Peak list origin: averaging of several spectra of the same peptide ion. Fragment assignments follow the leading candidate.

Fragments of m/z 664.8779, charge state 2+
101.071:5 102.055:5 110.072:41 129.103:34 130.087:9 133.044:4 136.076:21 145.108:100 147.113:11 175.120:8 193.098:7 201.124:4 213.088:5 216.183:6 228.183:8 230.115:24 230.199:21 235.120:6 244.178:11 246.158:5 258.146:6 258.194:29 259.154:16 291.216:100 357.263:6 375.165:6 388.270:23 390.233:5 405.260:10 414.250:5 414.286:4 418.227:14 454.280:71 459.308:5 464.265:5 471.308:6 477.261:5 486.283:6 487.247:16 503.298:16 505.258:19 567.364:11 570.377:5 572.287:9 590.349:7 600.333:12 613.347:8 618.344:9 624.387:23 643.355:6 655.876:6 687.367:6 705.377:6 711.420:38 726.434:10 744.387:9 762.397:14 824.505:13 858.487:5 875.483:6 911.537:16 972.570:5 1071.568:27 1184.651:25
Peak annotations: 133.044 (imm C(cam)); 136.076 (imm Y); 145.108 (intact tag); 201.124 (int(SL)); 230.199 (a1+); 258.146 (int(LSG)); 258.194 (b1+); 291.216 (y1+); 390.233 (a2+); 418.227 (b2+); 454.280 (y2+); 477.261 (a3+); 487.247 (b3-H2O+); 505.258 (b3+); 567.364 (y3+); 590.349 (a4+); 600.333 (b4-H2O+); 618.344 (b4+); 624.387 (y4+); 655.876 (precursor-H2O++); 687.367 (b5-H2O+); 705.377 (b5+); 711.420 (y5+); 744.387 (b6-H2O+); 762.397 (b6+); 824.505 (y6+); 875.483 (b7+); 911.537 (y7+); 1071.568 (y8+)
Sequences that fit: {"[+144.1021]-IC[+57.0215]SLSGIYK[+144.1021]": 0.99}
Modifications: an iTRAQ 4-plex tag on the N-terminus, carbamidomethylation on C2 and an iTRAQ 4-plex tag on K9 | Monoisotopic mass: 1327.7413 Da | Share of listed intensity explained: 63%

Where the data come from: Sample species: Plasmodium falciparum. Tandem mass spectra were obtained by HCD.